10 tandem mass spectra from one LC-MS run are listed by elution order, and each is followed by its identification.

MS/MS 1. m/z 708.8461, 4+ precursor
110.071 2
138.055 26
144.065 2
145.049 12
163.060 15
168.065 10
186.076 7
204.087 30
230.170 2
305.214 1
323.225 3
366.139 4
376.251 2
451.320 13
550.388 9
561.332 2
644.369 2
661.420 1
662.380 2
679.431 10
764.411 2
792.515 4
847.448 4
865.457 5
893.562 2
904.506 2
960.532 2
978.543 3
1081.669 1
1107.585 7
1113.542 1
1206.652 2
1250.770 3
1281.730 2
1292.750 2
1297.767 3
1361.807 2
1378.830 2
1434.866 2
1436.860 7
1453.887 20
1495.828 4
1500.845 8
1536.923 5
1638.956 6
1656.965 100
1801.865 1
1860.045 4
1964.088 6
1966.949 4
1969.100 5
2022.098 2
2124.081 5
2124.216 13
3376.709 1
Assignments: [(451.32, "y1"), (550.39, "y2"), (679.43, "y3"), (792.52, "y4"), (893.56, "y5"), (376.25, "b1"), (561.33, "b3"), (662.38, "b4"), (904.51, "b6"), (661.42, "y3-H2O"), (644.37, "b4-H2O"), (138.06, "HexNAc fragment oxonium"), (144.07, "HexNAc fragment oxonium"), (168.07, "HexNAc-2H2O oxonium"), (186.08, "HexNAc-H2O oxonium"), (204.09, "HexNAc oxonium"), (366.14, "HexHexNAc oxonium"), (1453.89, "Y0"), (1656.97, "Y1"), (1860.05, "Y2"), (2022.10, "Y3"), (305.21, "cleaved tag")]
Best match: (+304.21)-AN(+1378.48)ATIEVK(+304.21) [good]
Monoisotopic mass: 2831.3554 Da
Share of listed intensity explained: 64%
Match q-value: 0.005
Measured neutral mass: 2831.355 Da

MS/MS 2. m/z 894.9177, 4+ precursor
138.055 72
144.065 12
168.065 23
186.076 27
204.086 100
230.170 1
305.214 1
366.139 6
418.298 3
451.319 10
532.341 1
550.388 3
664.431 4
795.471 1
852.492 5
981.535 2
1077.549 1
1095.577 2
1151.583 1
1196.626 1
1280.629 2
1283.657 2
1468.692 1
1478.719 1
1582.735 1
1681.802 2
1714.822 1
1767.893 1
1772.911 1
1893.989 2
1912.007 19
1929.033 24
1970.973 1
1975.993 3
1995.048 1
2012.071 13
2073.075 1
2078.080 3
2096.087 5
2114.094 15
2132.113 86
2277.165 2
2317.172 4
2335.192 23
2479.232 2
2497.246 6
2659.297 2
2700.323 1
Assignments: [(451.32, "y1"), (550.39, "y2"), (664.43, "y3"), (795.47, "y4"), (852.49, "y5"), (981.54, "y6"), (1095.58, "y7"), (1196.63, "y8"), (1283.66, "y9"), (418.30, "b1"), (532.34, "b2"), (1077.55, "b7"), (1478.72, "b11"), (138.06, "HexNAc fragment oxonium"), (144.07, "HexNAc fragment oxonium"), (168.07, "HexNAc-2H2O oxonium"), (186.08, "HexNAc-H2O oxonium"), (204.09, "HexNAc oxonium"), (366.14, "HexHexNAc oxonium"), (1929.03, "Y0"), (2132.11, "Y1"), (2335.19, "Y2"), (2497.25, "Y3"), (2659.30, "Y4"), (305.21, "cleaved tag")]
Best match: (+304.21)-INNSTNEGMNVK(+304.21), glycosylated (about 1648 Da of glycan, composition uncertain) [good]
Measured neutral mass: 3575.642 Da

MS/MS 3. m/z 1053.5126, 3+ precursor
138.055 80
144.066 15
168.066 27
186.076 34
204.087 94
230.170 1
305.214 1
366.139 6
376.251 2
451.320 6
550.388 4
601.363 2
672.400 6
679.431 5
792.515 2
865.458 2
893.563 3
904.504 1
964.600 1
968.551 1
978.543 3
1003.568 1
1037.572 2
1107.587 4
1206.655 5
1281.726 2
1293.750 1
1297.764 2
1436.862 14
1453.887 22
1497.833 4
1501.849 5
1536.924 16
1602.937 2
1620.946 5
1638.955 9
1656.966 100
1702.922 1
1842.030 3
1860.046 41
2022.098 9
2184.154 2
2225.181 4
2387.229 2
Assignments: [(451.32, "y1"), (550.39, "y2"), (679.43, "y3"), (792.52, "y4"), (893.56, "y5"), (964.60, "y6"), (376.25, "b1"), (904.50, "b6"), (1003.57, "b7"), (138.06, "HexNAc fragment oxonium"), (144.07, "HexNAc fragment oxonium"), (168.07, "HexNAc-2H2O oxonium"), (186.08, "HexNAc-H2O oxonium"), (204.09, "HexNAc oxonium"), (366.14, "HexHexNAc oxonium"), (1453.89, "Y0"), (1656.97, "Y1"), (1860.05, "Y2"), (2022.10, "Y3"), (2184.15, "Y4"), (305.21, "cleaved tag")]
Best match: (+304.21)-AN(+1704.63)ATIEVK(+304.21) [good]
Monoisotopic mass: 3157.5144 Da
Share of listed intensity explained: 83%
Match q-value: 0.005
Measured neutral mass: 3157.516 Da

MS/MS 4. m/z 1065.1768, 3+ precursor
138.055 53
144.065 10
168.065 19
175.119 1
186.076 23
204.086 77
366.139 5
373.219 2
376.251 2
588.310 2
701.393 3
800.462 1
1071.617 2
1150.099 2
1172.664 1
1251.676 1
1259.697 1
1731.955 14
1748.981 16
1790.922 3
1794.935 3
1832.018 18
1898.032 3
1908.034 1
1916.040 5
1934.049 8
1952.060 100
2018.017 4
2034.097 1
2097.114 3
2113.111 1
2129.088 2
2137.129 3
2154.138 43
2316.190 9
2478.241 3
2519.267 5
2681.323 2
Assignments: [(175.12, "y1"), (373.22, "y3"), (588.31, "y5"), (701.39, "y6"), (800.46, "y7"), (1071.62, "y10"), (1172.66, "y11"), (1259.70, "y12"), (376.25, "b1"), (138.06, "HexNAc fragment oxonium"), (144.07, "HexNAc fragment oxonium"), (168.07, "HexNAc-2H2O oxonium"), (186.08, "HexNAc-H2O oxonium"), (204.09, "HexNAc oxonium"), (366.14, "HexHexNAc oxonium"), (1748.98, "Y0"), (1952.06, "Y1")]
Best match: (+304.21)-AN(+1444.53)STGTLVITNPTR [good]
Monoisotopic mass: 3192.5092 Da
Share of listed intensity explained: 70%
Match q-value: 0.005
Measured neutral mass: 3192.509 Da

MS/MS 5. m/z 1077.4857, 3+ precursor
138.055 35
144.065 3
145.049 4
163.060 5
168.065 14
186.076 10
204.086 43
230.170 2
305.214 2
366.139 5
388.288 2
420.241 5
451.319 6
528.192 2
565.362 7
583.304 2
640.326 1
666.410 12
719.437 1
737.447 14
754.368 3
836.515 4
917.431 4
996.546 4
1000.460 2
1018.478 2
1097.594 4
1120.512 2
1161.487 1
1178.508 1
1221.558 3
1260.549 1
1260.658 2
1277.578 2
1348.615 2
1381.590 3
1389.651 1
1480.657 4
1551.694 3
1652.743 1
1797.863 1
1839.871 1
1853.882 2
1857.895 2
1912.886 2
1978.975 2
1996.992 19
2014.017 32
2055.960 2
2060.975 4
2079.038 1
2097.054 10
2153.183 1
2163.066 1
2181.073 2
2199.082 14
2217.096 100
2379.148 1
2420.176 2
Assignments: [(451.32, "y1"), (565.36, "y2"), (666.41, "y3"), (737.45, "y4"), (836.52, "y5"), (996.55, "y6"), (1097.59, "y7"), (1260.66, "y8"), (420.24, "b1"), (583.30, "b2"), (640.33, "b3"), (754.37, "b4"), (917.43, "b5"), (1018.48, "b6"), (1178.51, "b7"), (1277.58, "b8"), (1348.62, "b9"), (719.44, "y4-H2O"), (1000.46, "b6-H2O"), (1161.49, "b7-NH3"), (1260.55, "b8-NH3"), (138.06, "HexNAc fragment oxonium"), (144.07, "HexNAc fragment oxonium"), (168.07, "HexNAc-2H2O oxonium"), (186.08, "HexNAc-H2O oxonium"), (204.09, "HexNAc oxonium"), (366.14, "HexHexNAc oxonium"), (528.19, "Hex2HexNAc oxonium"), (2014.02, "Y0"), (2217.10, "Y1"), (2420.18, "Y2"), (305.21, "cleaved tag")]
Best match: (+304.21)-DYGN(+1216.42)YTC(+57.02)VATNK(+304.21) [good]
Monoisotopic mass: 3229.4351 Da
Share of listed intensity explained: 77%
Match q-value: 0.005
Measured neutral mass: 3229.435 Da

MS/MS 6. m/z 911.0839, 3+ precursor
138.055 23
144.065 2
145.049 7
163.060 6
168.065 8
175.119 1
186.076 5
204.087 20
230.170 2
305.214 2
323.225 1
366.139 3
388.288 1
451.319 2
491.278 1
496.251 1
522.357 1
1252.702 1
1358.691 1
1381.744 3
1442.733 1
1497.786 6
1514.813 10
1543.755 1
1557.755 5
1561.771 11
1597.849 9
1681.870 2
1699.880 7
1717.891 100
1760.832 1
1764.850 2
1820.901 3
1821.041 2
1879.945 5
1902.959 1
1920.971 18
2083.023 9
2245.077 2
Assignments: [(175.12, "y1"), (496.25, "y4"), (491.28, "b2"), (138.06, "HexNAc fragment oxonium"), (144.07, "HexNAc fragment oxonium"), (168.07, "HexNAc-2H2O oxonium"), (186.08, "HexNAc-H2O oxonium"), (204.09, "HexNAc oxonium"), (366.14, "HexHexNAc oxonium"), (1514.81, "Y0"), (1717.89, "Y1"), (1920.97, "Y2"), (2083.02, "Y3"), (2245.08, "Y4"), (305.21, "cleaved tag")]
Best match: (+304.21)-GELN(+1216.42)STLFSSR [good]
Monoisotopic mass: 2730.2290 Da
Share of listed intensity explained: 72%
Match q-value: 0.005
Measured neutral mass: 2730.230 Da

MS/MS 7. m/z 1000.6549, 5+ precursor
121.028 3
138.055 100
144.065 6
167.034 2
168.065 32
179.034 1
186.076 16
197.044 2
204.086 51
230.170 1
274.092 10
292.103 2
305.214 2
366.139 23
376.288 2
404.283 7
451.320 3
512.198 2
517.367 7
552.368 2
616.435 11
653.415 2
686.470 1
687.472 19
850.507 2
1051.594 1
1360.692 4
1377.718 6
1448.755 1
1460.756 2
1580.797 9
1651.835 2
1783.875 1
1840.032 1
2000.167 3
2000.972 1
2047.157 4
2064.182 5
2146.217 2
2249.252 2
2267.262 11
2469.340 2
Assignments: [(451.32, "y1"), (552.37, "y2"), (653.42, "y3"), (1377.72, "y10"), (1448.76, "y11"), (404.28, "b1"), (517.37, "b2"), (616.44, "b3"), (687.47, "b4"), (1360.69, "y10-NH3"), (376.29, "a1"), (138.06, "HexNAc fragment oxonium"), (144.07, "HexNAc fragment oxonium"), (168.07, "HexNAc-2H2O oxonium"), (186.08, "HexNAc-H2O oxonium"), (204.09, "HexNAc oxonium"), (274.09, "NeuAc-H2O oxonium"), (292.10, "NeuAc oxonium"), (366.14, "HexHexNAc oxonium"), (2064.18, "Y0"), (2267.26, "Y1"), (305.21, "cleaved tag")]
Best match: (+304.21)-VLVAPPSEEANTTK(+304.21), glycosylated (about 2935 Da of glycan, composition uncertain) [good]
Measured neutral mass: 4998.238 Da

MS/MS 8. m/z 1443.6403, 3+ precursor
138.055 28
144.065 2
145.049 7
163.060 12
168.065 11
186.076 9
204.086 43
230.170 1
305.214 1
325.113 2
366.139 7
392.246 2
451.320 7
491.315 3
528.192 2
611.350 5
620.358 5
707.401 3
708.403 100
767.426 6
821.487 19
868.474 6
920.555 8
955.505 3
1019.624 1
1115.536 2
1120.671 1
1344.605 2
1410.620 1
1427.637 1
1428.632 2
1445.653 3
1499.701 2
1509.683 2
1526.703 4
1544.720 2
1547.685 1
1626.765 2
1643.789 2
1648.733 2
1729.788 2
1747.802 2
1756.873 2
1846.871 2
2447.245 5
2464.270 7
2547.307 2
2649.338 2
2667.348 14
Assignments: [(451.32, "y1"), (611.35, "y2"), (708.40, "y3"), (821.49, "y4"), (920.56, "y5"), (1019.62, "y6"), (1120.67, "y7"), (392.25, "b1"), (491.32, "b2"), (620.36, "b3"), (767.43, "b4"), (868.47, "b5"), (955.51, "b6"), (1115.54, "b7"), (1344.61, "b9"), (1445.65, "b10"), (1544.72, "b11"), (1643.79, "b12"), (1756.87, "b13"), (1427.64, "b10-H2O"), (1428.63, "b10-NH3"), (1526.70, "b11-H2O"), (1626.77, "b12-NH3"), (138.06, "HexNAc fragment oxonium"), (144.07, "HexNAc fragment oxonium"), (168.07, "HexNAc-2H2O oxonium"), (186.08, "HexNAc-H2O oxonium"), (204.09, "HexNAc oxonium"), (366.14, "HexHexNAc oxonium"), (528.19, "Hex2HexNAc oxonium"), (2464.27, "Y0"), (2667.35, "Y1"), (305.21, "cleaved tag")]
Best match: (+304.21)-SVEFTSC(+57.02)N(+1864.63)DTVVIPC(+57.02)K(+304.21) [good]
Monoisotopic mass: 4327.8976 Da
Share of listed intensity explained: 87%
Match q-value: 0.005
Measured neutral mass: 4327.899 Da

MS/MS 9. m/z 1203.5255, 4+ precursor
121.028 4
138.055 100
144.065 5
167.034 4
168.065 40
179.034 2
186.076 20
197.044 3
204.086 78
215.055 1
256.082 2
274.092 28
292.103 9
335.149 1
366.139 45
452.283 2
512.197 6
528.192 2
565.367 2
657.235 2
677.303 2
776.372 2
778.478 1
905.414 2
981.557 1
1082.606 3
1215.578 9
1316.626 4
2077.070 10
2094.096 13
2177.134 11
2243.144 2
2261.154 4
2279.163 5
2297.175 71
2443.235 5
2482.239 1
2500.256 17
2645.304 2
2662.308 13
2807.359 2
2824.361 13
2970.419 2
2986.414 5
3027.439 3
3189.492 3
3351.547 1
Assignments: [(335.15, "y2"), (677.30, "y5"), (776.37, "y6"), (905.41, "y7"), (1215.58, "y10"), (1316.63, "y11"), (452.28, "b1"), (565.37, "b2"), (778.48, "b4"), (138.06, "HexNAc fragment oxonium"), (144.07, "HexNAc fragment oxonium"), (168.07, "HexNAc-2H2O oxonium"), (186.08, "HexNAc-H2O oxonium"), (204.09, "HexNAc oxonium"), (274.09, "NeuAc-H2O oxonium"), (292.10, "NeuAc oxonium"), (366.14, "HexHexNAc oxonium"), (512.20, "HexHexNAcFuc oxonium"), (528.19, "Hex2HexNAc oxonium"), (657.24, "HexHexNAcNeuAc oxonium"), (2094.10, "Y0"), (2297.18, "Y1"), (2443.24, "Y1+Fuc"), (2500.26, "Y2"), (2662.31, "Y3"), (2824.36, "Y4"), (2986.41, "Y5")]
Best match: (+304.21)-FLN(+2715.96)VTPNVEVNVEC(+57.02)R with an M+1 precursor [good]
Monoisotopic mass: 4809.0526 Da
Share of listed intensity explained: 88%
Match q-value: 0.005
Measured neutral mass: 4810.073 Da (M+1 peak)

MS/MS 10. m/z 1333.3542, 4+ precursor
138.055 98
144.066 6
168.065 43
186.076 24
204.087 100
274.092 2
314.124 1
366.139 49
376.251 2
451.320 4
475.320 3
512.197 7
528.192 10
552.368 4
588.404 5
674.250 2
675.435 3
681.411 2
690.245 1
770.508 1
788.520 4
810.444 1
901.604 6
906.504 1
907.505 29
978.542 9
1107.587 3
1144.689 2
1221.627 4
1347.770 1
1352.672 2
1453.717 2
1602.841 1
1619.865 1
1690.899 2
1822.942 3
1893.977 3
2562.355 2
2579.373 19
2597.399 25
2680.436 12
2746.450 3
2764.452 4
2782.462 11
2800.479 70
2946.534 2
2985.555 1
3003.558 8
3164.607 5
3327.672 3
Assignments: [(451.32, "y1"), (552.37, "y2"), (681.41, "y3"), (907.51, "y5"), (978.54, "y6"), (1107.59, "y7"), (1221.63, "y8"), (1352.67, "y9"), (1453.72, "y10"), (376.25, "b1"), (475.32, "b2"), (588.40, "b3"), (675.44, "b4"), (788.52, "b5"), (901.60, "b6"), (1144.69, "b8"), (1619.87, "b12"), (1690.90, "b13"), (770.51, "b5-H2O"), (1602.84, "b12-NH3"), (138.06, "HexNAc fragment oxonium"), (144.07, "HexNAc fragment oxonium"), (168.07, "HexNAc-2H2O oxonium"), (186.08, "HexNAc-H2O oxonium"), (204.09, "HexNAc oxonium"), (274.09, "NeuAc-H2O oxonium"), (366.14, "HexHexNAc oxonium"), (512.20, "HexHexNAcFuc oxonium"), (528.19, "Hex2HexNAc oxonium"), (2597.40, "Y0"), (2800.48, "Y1"), (2946.53, "Y1+Fuc"), (3003.56, "Y2"), (3327.67, "Y4")]
Best match: (+304.21)-AVISLLNETMNEAPEETK(+304.21) carrying about 2733 Da of N-glycan of unsettled composition [good]
Measured neutral mass: 5329.388 Da

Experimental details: Biological source: Rattus norvegicus. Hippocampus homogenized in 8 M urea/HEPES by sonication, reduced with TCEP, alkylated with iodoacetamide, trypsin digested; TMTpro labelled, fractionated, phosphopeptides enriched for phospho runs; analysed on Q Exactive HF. Recorded for this sample: material: hippocampus; time: young adult (8 weeks old at start); tmt mix: ethanol gavage and water gavage rats; fraction: 23. Digested with trypsin. Analysis was carried out on Q Exactive HF.